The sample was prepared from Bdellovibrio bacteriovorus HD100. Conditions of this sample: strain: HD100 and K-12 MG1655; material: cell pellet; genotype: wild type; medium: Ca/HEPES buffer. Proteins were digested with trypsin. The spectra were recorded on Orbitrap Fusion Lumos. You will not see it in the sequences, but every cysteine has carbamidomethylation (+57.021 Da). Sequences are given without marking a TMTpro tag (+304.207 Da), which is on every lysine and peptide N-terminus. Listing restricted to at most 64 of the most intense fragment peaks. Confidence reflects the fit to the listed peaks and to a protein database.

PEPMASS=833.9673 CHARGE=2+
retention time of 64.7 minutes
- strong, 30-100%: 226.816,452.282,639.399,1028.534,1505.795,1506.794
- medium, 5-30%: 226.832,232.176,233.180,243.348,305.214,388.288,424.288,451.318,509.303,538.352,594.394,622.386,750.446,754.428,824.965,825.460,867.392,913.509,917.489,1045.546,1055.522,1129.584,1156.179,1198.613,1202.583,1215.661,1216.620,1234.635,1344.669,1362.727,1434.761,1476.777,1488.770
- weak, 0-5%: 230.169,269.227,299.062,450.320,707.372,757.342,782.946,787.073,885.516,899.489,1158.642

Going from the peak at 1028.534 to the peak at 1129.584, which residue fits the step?
The residue mass of threonine (T) is 101.048, which matches the gap of 101.050.

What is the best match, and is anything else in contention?
* FGIQYDTSK | 99%

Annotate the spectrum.
305.214 tag ion; 424.288 a1; 451.318 y1; 452.282 b1; 509.303 b2; 538.352 y2; 594.394 a3; 622.386 b3; 639.399 y3; 750.446 b4; 754.428 y4; 824.965 p-H2O^2; 825.460 p-NH3^2; 885.516 a5; 913.509 b5; 917.489 y5; 1028.534 b6; 1045.546 y6; 1129.584 b7; 1158.642 y7; 1198.613 b8-H2O; 1215.661 y8; 1216.620 b8

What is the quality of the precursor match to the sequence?
m/z (calc) = 833.9684; error = -1.4 ppm.

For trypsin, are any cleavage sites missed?
None were missed.

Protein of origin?
Putative secreted protein (Bd0993, Q6MP71), residues 219 to 227.

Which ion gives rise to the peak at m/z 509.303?
m/z 509.303 is identified as b2, representing the first 2 residues (FG), charge 1+.